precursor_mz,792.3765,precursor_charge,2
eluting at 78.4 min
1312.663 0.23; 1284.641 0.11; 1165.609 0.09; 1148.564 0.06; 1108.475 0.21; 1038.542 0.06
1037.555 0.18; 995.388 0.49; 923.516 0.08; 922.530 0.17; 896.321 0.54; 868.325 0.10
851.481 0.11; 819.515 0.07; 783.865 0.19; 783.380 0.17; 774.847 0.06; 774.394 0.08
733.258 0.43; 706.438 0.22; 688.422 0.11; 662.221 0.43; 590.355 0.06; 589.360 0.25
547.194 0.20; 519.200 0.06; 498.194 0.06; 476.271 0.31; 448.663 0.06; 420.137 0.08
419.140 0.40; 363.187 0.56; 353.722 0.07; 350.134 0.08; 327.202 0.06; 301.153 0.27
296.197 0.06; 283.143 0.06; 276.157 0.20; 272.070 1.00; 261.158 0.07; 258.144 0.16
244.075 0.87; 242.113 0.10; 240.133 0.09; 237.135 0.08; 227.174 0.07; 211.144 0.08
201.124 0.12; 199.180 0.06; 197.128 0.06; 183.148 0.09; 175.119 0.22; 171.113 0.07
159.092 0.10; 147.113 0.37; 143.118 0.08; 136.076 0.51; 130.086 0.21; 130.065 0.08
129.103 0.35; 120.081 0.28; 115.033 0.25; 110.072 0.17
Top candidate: C[Carbamidomethyl]E[Dehydrated]FQDAYVLLSEK, probability 90%
Chemical formula: C71H106N16O23S; Theoretical neutral mass: 1582.7337 Da; Precursor error: +3.0 ppm; Backbone bonds with an ion: 11 of 12; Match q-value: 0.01; Protein: 60 kDa heat shock protein, mitochondrial (Hspd1, P63038); Residues: 237-249; Protein's organism: Mus musculus; Order not shown by the fragments: C1-E2
Peak annotations:
mz,ion
120.081,Imm-F
129.103,y1-H2O
130.086,y1-NH3
136.076,Imm-Y
147.113,y1
199.180,LL-CO internal
201.124,LS internal
227.174,LL internal
244.075,a2
258.144,y2-H2O
272.070,b2
276.157,y2
350.134,DAY internal
363.187,y3
419.140,b3
476.271,y4
519.200,a4
547.194,b4
589.360,y5
662.221,b5
688.422,y6
733.258,b6
783.380,prec-H2O++
783.865,prec-NH3++
851.481,y7
868.325,a7
896.321,b7
922.530,y8
995.388,b8
1037.555,y9
1108.475,b9
1148.564,y10-NH3
1165.609,y10
1312.663,y11

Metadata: The sample was obtained from Mus musculus. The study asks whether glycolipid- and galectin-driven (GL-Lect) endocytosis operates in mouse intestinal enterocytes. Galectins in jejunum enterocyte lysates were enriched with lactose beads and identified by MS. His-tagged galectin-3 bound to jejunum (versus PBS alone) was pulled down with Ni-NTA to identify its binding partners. Sample details: strain: C57BL/6; material: jejunum enterocytes. The peptides result from digestion with trypsin. MS2 fragmentation method: HCD.